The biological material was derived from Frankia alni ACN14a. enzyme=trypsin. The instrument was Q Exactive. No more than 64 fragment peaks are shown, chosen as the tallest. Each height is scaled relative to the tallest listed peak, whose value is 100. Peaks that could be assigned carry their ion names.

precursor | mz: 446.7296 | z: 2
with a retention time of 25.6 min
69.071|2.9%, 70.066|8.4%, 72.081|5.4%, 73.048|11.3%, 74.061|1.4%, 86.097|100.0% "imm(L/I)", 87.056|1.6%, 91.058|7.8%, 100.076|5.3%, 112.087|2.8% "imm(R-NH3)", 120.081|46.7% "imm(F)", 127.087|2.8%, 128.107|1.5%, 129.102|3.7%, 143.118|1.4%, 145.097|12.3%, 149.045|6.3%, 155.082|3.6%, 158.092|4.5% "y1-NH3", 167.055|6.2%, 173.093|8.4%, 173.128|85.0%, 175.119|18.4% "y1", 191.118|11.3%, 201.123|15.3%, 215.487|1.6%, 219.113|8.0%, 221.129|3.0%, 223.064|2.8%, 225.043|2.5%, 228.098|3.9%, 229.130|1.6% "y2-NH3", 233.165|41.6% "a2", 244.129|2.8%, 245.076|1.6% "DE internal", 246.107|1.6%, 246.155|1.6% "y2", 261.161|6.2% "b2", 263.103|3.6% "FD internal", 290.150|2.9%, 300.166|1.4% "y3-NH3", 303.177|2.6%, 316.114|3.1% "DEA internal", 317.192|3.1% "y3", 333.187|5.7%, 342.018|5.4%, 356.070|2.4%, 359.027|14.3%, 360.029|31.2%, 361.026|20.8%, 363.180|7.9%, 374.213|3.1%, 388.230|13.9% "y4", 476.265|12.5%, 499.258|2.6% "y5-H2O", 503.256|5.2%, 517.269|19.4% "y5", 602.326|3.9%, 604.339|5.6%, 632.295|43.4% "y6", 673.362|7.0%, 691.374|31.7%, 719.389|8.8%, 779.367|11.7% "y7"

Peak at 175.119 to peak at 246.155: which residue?
That is a gap of 71.036, so it matches alanine (A) (residue mass 71.037).

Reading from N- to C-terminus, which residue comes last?
It is arginine (R).

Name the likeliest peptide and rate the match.
- IFDEAAAR, probable

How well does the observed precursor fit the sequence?
We calculate m/z 446.7298, so the error is -0.4 ppm.

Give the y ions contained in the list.
y1, y2, y3, y4, y5, y6 and y7.